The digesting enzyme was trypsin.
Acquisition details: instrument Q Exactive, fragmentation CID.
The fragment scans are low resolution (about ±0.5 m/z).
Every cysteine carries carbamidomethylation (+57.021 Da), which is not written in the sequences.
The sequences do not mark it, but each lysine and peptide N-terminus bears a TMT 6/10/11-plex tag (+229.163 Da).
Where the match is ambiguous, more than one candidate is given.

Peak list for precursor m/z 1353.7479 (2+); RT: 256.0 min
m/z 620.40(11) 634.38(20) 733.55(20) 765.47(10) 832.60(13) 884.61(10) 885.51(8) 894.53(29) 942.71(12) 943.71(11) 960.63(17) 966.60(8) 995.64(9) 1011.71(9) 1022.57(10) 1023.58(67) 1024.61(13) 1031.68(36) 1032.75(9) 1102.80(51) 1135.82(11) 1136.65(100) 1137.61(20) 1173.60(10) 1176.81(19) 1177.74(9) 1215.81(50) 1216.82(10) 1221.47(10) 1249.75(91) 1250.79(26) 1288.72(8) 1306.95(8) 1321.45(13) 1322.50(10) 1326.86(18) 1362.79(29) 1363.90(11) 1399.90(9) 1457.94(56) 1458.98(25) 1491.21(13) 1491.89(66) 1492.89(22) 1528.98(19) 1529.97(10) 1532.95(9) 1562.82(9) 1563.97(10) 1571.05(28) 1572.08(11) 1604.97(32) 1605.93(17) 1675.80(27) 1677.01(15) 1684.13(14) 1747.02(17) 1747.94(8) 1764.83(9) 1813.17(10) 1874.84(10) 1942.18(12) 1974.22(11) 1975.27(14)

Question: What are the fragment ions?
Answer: 620.40 (y3 +EDK); 733.55 (y4 +L); 832.60 (y5 +V); 960.63 (y6 +Q); 1031.68 (y7 +A); 1102.80 (y8 +A); 1215.81 (y9 +L); 1457.94 (y11 +LE); 1571.05 (y12 +I); 1684.13 (y13 +L); 1813.17 (y14 +E); 1942.18 (y15 +E); 634.38 (b3 +QFE); 765.47 (b4 +M); 894.53 (b5 +E); 1023.58 (b6 +E); 1136.65 (b7 +L); 1249.75 (b8 +I); 1362.79 (b9 +L); 1491.89 (b10 +E); 1604.97 (b11 +L); 1747.02 (b13 +AA); 1974.22 (b15 +QV); 942.71 (y6-H2O); 1326.86 (y10-H2O); 995.64 (a6); 1024.61 (b6 iso1); 1032.75 (y7 iso1); 1137.61 (b7 iso1); 1216.82 (y9 iso1); 1250.79 (b8 iso1); 1363.90 (b9 iso1); 1458.98 (y11 iso1); 1492.89 (b10 iso1); 1572.08 (y12 iso1); 1605.93 (b11 iso1); 1747.94 (b13 iso1); 1975.27 (b15 iso1)

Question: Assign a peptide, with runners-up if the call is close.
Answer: QFEMEELILELAAQVLEDK, very likely

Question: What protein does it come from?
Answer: Calsequestrin-1 (Casq1, O09165), residues 84 to 102.